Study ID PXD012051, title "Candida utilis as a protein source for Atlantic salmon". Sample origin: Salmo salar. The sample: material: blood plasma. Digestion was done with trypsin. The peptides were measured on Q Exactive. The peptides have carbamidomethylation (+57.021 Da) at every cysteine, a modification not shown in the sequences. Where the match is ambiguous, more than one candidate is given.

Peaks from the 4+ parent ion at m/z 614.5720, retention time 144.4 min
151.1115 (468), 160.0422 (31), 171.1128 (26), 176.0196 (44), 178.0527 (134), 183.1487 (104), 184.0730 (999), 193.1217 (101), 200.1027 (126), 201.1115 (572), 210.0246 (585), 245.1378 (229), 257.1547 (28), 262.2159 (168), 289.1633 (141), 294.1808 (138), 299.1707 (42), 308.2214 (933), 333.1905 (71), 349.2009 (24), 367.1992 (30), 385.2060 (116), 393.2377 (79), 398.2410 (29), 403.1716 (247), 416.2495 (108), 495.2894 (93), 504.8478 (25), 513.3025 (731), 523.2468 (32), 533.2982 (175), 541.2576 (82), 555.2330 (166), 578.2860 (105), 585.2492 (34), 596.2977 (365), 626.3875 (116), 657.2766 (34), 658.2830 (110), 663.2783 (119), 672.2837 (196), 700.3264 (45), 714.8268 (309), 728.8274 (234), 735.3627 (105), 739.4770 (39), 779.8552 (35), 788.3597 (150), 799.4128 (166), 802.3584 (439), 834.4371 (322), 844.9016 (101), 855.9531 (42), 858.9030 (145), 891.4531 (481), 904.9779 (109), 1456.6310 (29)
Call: AQVAMFPLSGESSLFILLPPTAK + a calcium ion in place of two protons (+37.947 Da) (site open)
Confidence in the match: low
Alternatives: none found
Observed mass: 2454.259 Da
Peak labels: 200.1027 [b2], 257.1547 [y5^2], 299.1707 [b3], 398.2410 [y4-H2O], 416.2495 [y4], 495.2894 [y5-H2O], 513.3025 [y5], 626.3875 [y6], 739.4770 [y7], 799.4128 [y15^2], 855.9531 [y16^2], 1456.6310 [b14]